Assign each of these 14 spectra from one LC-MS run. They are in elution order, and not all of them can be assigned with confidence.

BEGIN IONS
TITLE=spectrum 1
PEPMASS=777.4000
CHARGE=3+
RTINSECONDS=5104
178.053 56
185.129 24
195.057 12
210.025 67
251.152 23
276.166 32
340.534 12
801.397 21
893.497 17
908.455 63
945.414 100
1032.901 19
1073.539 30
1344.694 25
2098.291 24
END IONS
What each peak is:
b2: 185.129
y15²⁺: 801.397
y17²⁺: 908.455
y9: 945.414
y13: 1344.694
Assignment: LAESITIEQGKTLPDAEGDVSR via the M+1 peak - 60%

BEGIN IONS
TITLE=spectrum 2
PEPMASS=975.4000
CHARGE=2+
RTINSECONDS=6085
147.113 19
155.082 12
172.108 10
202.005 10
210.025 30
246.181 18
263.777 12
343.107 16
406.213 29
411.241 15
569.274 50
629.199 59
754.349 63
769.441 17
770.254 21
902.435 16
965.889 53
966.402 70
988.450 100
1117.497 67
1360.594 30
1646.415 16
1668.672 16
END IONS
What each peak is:
y1: 147.113
a2: 172.108
y2: 246.181
b3-NH3: 343.107
y3: 406.213
y4: 569.274
b6-NH3: 629.199
y6: 754.349
prec-H2O²⁺: 965.889
y8: 988.450
y9: 1117.497
y11: 1360.594
Assignment: QAC(cam)DNGWESFGQYC(cam)VK via the M+1 peak - 80% or QAC(cam)DN(deam)GWESFGQYC(cam)VK - 15%
The extra dalton could be deamidation or an isotope peak.
Protein match: C-type LECtin (hrg-11.2, Q19853); Organism: Caenorhabditis elegans

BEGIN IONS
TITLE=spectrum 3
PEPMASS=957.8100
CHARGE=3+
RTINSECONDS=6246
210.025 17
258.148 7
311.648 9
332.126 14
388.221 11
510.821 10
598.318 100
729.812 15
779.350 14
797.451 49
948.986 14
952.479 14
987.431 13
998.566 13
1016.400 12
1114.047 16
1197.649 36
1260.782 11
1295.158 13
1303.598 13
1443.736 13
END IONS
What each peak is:
y2-H2O: 258.148
b3: 332.126
y5: 598.318
b13-H2O²⁺: 729.812
b14-H2O²⁺: 779.350
y7: 797.451
y11: 1197.649
Assignment: AMEEWN(deam)GKELEGTVVEASLAKPPQEK - 45% or AMEEWNGKELEGTVVEASLAKPPQEK via the M+1 peak - 15%
The extra dalton could be deamidation or an isotope peak.

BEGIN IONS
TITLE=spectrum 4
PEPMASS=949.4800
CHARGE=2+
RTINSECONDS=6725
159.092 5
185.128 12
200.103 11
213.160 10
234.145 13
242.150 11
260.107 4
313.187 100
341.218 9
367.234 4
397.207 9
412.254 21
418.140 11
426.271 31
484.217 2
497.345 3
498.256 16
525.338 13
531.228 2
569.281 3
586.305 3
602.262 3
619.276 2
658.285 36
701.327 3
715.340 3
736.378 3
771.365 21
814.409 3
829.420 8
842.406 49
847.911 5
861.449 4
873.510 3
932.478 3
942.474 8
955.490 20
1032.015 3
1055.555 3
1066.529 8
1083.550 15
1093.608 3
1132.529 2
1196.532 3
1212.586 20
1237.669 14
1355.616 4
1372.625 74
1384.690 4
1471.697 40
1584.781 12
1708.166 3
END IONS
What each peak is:
b2: 185.128
internal AQ: 200.103
internal LV: 213.160
y2: 234.145
internal QL: 242.150
internal VC(cam): 260.107
b3: 313.187
internal QLV: 341.218
y3: 397.207
internal AQLV: 412.254
internal C(cam)EQ: 418.140
b4: 426.271
a5: 497.345
y4: 498.256
b5: 525.338
y5: 658.285
y6: 771.365
b7: 814.409
y7: 842.406
y14-H2O²⁺: 847.911
b8: 942.474
y8: 955.490
b9: 1055.555
y9-NH3: 1066.529
y9: 1083.550
y10: 1212.586
y11: 1372.625
y12: 1471.697
y13: 1584.781
Assignment: IAQLVC(cam)EQIALC(cam)TYSK via the M+1 peak - 99%
PTMs: carbamidomethylation on C6 and carbamidomethylation on C12; Calculated monoisotopic mass: 1895.9485 Da; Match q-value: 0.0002; Protein match: dUTP diphosphatase (dut-1, G5EET2); Organism: Caenorhabditis elegans

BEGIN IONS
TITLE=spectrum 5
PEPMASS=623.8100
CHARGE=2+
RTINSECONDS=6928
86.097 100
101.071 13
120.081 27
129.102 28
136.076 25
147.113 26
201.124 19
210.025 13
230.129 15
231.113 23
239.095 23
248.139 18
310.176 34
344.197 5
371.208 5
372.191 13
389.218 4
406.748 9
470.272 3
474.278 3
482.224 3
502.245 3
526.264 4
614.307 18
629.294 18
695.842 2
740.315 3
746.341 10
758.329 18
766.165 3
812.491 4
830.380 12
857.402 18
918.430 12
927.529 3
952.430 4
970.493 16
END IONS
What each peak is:
immonium L/I: 86.097
a1: 101.071
immonium F: 120.081
y1-H2O: 129.102
immonium Y: 136.076
y1: 147.113
a2: 248.139
y2: 310.176
b3-H2O: 371.208
b3-NH3: 372.191
b3: 389.218
b4-H2O: 470.272
y4: 482.224
prec-H2O²⁺: 614.307
y5: 629.294
y6: 758.329
y7: 857.402
b8-H2O: 918.430
y8: 970.493
Assignment: QFLVEFGDYK via the M+1 peak - 99%
PTMs: none; Calculated monoisotopic mass: 1244.6077 Da; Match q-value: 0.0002; Protein match: Cytidine deaminase (cdd-2, Q20628); Organism: Caenorhabditis elegans

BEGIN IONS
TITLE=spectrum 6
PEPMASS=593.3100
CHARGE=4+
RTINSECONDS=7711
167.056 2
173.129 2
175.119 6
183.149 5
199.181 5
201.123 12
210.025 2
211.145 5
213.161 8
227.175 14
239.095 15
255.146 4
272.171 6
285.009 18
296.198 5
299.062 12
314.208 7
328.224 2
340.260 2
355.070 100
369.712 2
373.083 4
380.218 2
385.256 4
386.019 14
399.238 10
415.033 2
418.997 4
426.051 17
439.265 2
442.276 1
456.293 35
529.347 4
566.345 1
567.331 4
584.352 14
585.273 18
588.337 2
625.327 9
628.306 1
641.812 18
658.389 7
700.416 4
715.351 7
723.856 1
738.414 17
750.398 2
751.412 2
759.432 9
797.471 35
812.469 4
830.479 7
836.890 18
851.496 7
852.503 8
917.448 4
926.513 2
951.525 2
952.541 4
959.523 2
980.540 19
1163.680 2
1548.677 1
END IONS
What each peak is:
y1: 175.119
y2-NH3: 255.146
y2: 272.171
y3: 385.256
y4-NH3: 439.265
y4: 456.293
y5-NH3: 567.331
y5: 584.352
b9²⁺: 585.273
b10²⁺: 641.812
b11²⁺: 715.351
y7: 812.469
b13²⁺: 836.890
b7: 917.448
Assignment: RLFQDEQHDLFQDLQALPR via the M+1 peak - 99%
PTMs: none; Calculated monoisotopic mass: 2368.1924 Da; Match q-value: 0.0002

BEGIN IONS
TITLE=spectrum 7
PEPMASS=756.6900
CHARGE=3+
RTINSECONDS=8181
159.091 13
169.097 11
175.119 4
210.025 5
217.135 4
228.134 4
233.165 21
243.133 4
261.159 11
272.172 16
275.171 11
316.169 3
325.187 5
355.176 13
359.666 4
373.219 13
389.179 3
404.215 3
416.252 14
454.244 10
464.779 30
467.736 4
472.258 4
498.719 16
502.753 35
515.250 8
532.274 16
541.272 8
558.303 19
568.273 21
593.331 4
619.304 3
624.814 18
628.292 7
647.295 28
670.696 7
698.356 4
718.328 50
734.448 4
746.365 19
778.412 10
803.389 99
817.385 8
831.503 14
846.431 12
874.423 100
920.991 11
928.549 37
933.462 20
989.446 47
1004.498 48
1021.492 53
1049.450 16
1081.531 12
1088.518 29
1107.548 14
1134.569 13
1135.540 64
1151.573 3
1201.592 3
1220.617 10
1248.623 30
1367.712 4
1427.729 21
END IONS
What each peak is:
immonium W: 159.091
y1: 175.119
y2: 272.172
y6²⁺: 359.666
y3: 373.219
y5-NH3: 541.272
y5: 558.303
y6: 718.328
y7: 817.385
y8: 874.423
y9: 989.446
b9-H2O: 1049.450
y10: 1088.518
y11: 1201.592
Assignment: QSC(cam)WLTYGAIVN(deam)GVC(cam)GQTPR - 99%
PTMs: carbamidomethylation on C3, deamidation on N12 and carbamidomethylation on C15; Calculated monoisotopic mass: 2267.0463 Da; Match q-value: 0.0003; Protein match: Vitellogenin-6 (vit-6, P18948); Organism: Caenorhabditis elegans

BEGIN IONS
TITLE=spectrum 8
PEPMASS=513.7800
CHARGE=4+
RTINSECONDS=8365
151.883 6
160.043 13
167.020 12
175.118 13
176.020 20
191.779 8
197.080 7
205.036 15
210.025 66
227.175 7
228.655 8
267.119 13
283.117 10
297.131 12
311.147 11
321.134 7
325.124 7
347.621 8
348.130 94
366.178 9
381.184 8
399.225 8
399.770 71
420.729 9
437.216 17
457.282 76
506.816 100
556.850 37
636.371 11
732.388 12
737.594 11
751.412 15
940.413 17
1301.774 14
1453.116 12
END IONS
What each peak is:
y1: 175.118
internal DHI: 366.178
internal DAVL: 399.225
y7²⁺: 399.770
b4: 437.216
y8²⁺: 457.282
y9²⁺: 506.816
y11²⁺: 636.371
y13²⁺: 751.412
b8: 940.413
Assignment: LADHITEC(cam)VVDAVLAIRR via the M+1 peak - 90%
PTMs: carbamidomethylation on C8; Calculated monoisotopic mass: 2050.0993 Da; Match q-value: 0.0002; Protein match: T-complex protein 1 subunit zeta (cct-6, P46550); Organism: Caenorhabditis elegans

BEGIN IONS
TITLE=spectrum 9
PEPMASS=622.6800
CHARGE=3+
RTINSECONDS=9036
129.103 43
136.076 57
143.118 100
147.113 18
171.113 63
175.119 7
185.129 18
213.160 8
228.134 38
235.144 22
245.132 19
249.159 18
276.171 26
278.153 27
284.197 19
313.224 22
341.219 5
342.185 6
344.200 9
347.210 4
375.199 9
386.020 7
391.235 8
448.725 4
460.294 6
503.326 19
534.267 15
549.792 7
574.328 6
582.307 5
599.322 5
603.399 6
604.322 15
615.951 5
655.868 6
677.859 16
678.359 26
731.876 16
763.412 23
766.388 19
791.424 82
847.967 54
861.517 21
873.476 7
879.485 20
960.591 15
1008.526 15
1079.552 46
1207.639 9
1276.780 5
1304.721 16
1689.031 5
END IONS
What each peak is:
y1-H2O: 129.103
a2: 143.118
y1: 147.113
b2: 171.113
internal VI: 213.160
internal LN: 228.134
internal LM: 245.132
internal FK: 276.171
y2: 278.153
b3: 284.197
a4: 313.224
b4: 341.219
internal FKA: 347.210
internal NFL: 375.199
y3: 391.235
internal IFKA: 460.294
y10²⁺: 604.322
b13-NH3²⁺: 655.868
y11²⁺: 677.859
y11²⁺ isotope: 678.359
y6: 766.388
y14²⁺: 791.424
y15²⁺: 847.967
y7: 879.485
y8: 1008.526
y9: 1079.552
y10: 1207.639
Assignment: AVIGGIFKAELNNFLMK via the M+1 peak - 99%
PTMs: none; Calculated monoisotopic mass: 1864.0281 Da; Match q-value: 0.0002; Protein match: Small ribosomal subunit protein uS3 (rps-3, P48152); Organism: Caenorhabditis elegans

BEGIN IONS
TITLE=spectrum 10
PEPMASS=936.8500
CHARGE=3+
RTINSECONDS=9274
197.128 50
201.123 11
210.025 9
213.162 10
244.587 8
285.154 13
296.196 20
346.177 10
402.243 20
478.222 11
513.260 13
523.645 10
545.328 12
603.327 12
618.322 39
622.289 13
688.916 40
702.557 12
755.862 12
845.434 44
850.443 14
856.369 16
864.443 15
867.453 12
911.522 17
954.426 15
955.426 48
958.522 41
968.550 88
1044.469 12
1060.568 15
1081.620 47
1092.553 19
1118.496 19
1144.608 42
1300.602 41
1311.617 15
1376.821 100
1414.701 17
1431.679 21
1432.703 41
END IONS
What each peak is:
internal PV: 197.128
internal LS: 201.123
internal GIN: 285.154
internal PVV: 296.196
b9²⁺: 478.222
y14²⁺: 688.916
b14-H2O²⁺: 755.862
b8: 856.369
y9: 911.522
b9: 955.426
y10: 968.550
y11: 1081.620
b10: 1118.496
b12-H2O: 1300.602
y14: 1376.821
b13: 1431.679
Assignment: GFHGINDDVYLSLPVVLGSAGLTHVVK via the M+1 peak - 90%
PTMs: none; Calculated monoisotopic mass: 2806.5018 Da; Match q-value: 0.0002; Protein match: L-lactate dehydrogenase (ldh-1, Q27888); Organism: Caenorhabditis elegans

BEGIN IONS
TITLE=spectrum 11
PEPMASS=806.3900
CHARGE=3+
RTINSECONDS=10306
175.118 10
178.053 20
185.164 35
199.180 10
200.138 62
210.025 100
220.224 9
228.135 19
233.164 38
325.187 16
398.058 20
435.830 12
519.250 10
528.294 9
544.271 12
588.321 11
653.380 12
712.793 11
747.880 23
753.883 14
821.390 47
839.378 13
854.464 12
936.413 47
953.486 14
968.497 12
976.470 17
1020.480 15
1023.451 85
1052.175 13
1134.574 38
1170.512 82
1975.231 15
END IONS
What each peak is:
y1: 175.118
a2: 200.138
b2: 228.135
y7: 821.390
b8-H2O: 839.378
y8: 936.413
b9: 1020.480
y9: 1023.451
y10: 1170.512
Assignment: NIADDNITYILFSDSTNASWR via the M+1 peak - 90%
PTMs: none; Calculated monoisotopic mass: 2415.1343 Da; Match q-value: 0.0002; Protein match: MYG1 protein C27H6.8 (C27H6.8, O17606); Organism: Caenorhabditis elegans

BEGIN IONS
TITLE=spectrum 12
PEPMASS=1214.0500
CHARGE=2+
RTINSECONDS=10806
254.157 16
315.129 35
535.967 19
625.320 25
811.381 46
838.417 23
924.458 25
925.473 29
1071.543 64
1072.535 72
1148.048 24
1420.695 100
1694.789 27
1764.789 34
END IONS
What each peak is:
b3: 315.129
y5: 625.320
y7: 811.381
y8: 924.458
y9: 1071.543
y12: 1420.695
Assignment: ADQMTDASWSYVFLGEIYDSK via the M+1 peak - 90%
PTMs: none; Calculated monoisotopic mass: 2425.0784 Da; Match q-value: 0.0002; Protein match: Leucine--tRNA ligase (lars-1, Q09996); Organism: Caenorhabditis elegans

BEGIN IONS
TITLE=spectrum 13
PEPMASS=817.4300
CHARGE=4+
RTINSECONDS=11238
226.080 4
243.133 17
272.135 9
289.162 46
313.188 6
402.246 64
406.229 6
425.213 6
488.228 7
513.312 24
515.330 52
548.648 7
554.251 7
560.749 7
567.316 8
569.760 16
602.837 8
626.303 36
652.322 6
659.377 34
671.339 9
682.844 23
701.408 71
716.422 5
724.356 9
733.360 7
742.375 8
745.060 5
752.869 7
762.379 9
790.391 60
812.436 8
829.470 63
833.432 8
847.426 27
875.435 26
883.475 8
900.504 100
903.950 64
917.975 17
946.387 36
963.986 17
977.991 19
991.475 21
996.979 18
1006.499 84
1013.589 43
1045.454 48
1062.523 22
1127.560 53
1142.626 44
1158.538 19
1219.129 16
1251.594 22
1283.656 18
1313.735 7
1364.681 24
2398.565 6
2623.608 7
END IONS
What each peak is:
internal LE: 243.133
y2-NH3: 272.135
y2: 289.162
internal LAQ: 313.188
y3: 402.246
b8²⁺: 488.228
y4: 515.330
b9-H2O²⁺: 560.749
b9²⁺: 569.760
b10²⁺: 626.303
b11²⁺: 682.844
y5: 701.408
b12-H2O²⁺: 724.356
b12²⁺: 733.360
b13-H2O²⁺: 752.869
b14²⁺: 790.391
y6-NH3: 812.436
y6: 829.470
b16²⁺: 875.435
y7-NH3: 883.475
y7: 900.504
b17²⁺: 903.950
b19-H2O²⁺: 996.979
y8: 1013.589
b20²⁺: 1062.523
y9: 1142.626
b23²⁺: 1219.129
b10: 1251.594
b11: 1364.681
Assignment: TLC(cam)HPQHTYLITGGLGGFGLELAQWLINR via the M+1 peak - 99%
PTMs: carbamidomethylation on C3; Calculated monoisotopic mass: 3264.6866 Da; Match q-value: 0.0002; Protein match: Fatty acid synthase (fasn-1, P91871); Organism: Caenorhabditis elegans

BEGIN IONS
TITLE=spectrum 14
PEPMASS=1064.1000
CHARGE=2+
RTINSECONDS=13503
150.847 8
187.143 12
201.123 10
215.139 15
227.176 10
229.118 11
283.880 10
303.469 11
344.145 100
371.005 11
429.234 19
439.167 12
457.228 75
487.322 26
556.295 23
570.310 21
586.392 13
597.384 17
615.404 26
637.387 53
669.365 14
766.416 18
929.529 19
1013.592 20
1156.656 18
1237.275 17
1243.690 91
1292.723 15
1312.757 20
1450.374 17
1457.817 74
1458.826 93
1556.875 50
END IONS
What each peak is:
internal TL-CO: 187.143
a2: 201.123
internal TL: 215.139
internal LL: 227.176
b2: 229.118
b3: 344.145
a4: 429.234
b4: 457.228
y4: 487.322
b5: 570.310
y8: 929.529
y10: 1156.656
y11: 1243.690
y13: 1457.817
y13 isotope: 1458.826
y14: 1556.875
Assignment: IDDLLVTLSNLEAEINLLK via the M+1 peak - 99%
PTMs: none; Calculated monoisotopic mass: 2125.1882 Da; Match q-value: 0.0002; Protein match: Intermediate filament protein ifa-2 (mua-6, O02365); Organism: Caenorhabditis elegans

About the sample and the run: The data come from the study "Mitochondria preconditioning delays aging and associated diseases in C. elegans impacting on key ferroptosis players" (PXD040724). The sample under study is from Caenorhabditis elegans. The study asks whether mild iron depletion, through frataxin silencing or the iron chelator bipyridine, protects C. elegans against hypoxia-, age- and proteotoxicity-induced neuromuscular decline, possibly by counteracting ferroptosis. Proteomics of worm lysates was used to examine the mechanism. Recorded for this sample: material: whole worms; extract: tryptic digest of worm lysate. The protease here was trypsin. Spectra from Q Exactive.